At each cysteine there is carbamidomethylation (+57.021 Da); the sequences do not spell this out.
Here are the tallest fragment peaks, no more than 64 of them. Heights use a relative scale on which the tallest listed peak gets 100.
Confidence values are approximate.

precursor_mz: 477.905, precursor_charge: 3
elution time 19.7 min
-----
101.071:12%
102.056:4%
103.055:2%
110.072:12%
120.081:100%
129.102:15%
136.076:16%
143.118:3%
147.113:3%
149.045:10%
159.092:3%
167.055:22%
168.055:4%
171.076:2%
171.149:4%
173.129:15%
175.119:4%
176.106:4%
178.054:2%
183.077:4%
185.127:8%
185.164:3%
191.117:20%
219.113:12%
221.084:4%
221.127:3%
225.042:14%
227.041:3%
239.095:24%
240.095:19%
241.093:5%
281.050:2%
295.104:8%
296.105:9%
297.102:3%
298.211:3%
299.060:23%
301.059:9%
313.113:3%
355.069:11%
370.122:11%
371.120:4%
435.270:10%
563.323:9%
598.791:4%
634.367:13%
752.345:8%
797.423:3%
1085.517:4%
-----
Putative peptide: FAQSSNYAQHLR[Label:13C(6)15N(4)]
Certainty: 99%
Lower-ranked matches: none
Mods: a heavy SILAC label on R12
Calculated monoisotopic mass: 1430.6930 Da
Share of listed intensity explained: 45%
Cleavages seen: 8 of 11
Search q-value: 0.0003
From protein: Zinc finger protein 771 (ZNF771, Q7L3S4)
Residues: 156-167
Taxon: Homo sapiens
Observed mass: 1430.693 Da
Residues whose order the peaks leave open: F1-A2, S4-N6
What each peak is:
mz,ion
185.127,y1
298.211,y2
435.270,y3
563.323,y4
634.367,y5
797.423,y6
1085.517,y9
219.113,b2
598.791,y10-NH3²⁺
191.117,a2
101.071,immonium Q
110.072,immonium H
120.081,immonium F
136.076,immonium Y

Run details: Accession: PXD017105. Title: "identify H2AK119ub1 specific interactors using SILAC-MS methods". The sample originates from Homo sapiens. Sample details: strain: HEK293T; material: nuclear extract pull-down; extract: mononucleosome pull-down, in-gel digest; bait: H2AK119ub1 mononucleosome and unmodified H2A mononucleosome mixed. Cleavage enzyme: trypsin. Run on Q Exactive, fragmented with HCD.